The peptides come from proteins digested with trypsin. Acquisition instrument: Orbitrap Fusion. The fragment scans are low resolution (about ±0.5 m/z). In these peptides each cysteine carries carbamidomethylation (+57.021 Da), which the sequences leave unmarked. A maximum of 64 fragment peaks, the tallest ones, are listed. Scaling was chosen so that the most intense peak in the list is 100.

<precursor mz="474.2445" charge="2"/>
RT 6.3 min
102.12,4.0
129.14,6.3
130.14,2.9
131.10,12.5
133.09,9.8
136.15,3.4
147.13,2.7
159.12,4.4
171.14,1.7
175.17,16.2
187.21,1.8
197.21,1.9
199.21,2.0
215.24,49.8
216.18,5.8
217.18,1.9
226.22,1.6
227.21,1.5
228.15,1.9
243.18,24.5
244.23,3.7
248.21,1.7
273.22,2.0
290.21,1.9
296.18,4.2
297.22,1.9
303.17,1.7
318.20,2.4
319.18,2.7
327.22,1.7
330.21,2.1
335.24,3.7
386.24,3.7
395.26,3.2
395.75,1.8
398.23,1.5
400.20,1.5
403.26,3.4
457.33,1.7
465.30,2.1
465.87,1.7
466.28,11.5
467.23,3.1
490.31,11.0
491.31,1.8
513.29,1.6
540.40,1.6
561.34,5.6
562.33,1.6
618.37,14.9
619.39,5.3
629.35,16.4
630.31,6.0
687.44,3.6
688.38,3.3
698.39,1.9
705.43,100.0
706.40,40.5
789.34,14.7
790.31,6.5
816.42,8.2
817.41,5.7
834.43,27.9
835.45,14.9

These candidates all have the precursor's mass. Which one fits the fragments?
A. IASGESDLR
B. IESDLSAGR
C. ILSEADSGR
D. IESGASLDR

D.

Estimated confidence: 99%
Labelled peaks: 175.17 is y1, 215.24 is a2, 243.18 is b2, 290.21 is y2, 330.21 is b3, 386.24 is y3-NH3, 403.26 is y3, 465.30 is precursor-H2O++, 490.31 is y4, 491.31 is y4 isotope, 561.34 is y5, 562.33 is y5 isotope, 618.37 is y6, 619.39 is y6 isotope, 687.44 is y7-H2O, 705.43 is y7, 706.40 is y7 isotope, 816.42 is y8-H2O, 834.43 is y8, 835.45 is y8 isotope